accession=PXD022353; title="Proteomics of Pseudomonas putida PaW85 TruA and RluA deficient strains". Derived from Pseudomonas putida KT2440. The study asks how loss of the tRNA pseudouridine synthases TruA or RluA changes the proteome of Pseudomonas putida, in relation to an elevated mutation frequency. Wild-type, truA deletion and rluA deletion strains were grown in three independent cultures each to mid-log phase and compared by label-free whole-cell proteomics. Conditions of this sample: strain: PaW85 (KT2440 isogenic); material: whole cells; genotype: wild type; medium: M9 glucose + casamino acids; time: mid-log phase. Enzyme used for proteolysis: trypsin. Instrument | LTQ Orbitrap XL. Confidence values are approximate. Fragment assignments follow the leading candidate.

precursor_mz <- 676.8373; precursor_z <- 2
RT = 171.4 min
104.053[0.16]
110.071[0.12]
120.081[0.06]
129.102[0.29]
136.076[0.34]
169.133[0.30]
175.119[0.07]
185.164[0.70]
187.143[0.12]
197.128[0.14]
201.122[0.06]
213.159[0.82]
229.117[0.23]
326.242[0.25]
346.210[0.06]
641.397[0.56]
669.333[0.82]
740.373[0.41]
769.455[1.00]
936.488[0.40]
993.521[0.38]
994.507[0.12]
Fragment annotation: y1 175.119; y5 669.333; y6 740.373; y8 936.488; y9 993.521; b2 229.117; a2 201.122; imm. M 104.053; imm. F 120.081; imm. Y 136.076
Best hit: LDMGPVAPYFSR (99%)
Modified residues: none
Molecular formula: C62H93N15O17S
Calculated monoisotopic mass: 1351.6595 Da
Intensity explained: 39%
Bond coverage: 6 of 11
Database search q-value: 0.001
From protein: Uncharacterized protein (PP_3703, Q88GL8)
Precursor neutral mass: 1351.660 Da
Order not shown by the fragments: L1-D2, P5-V6, P8-S11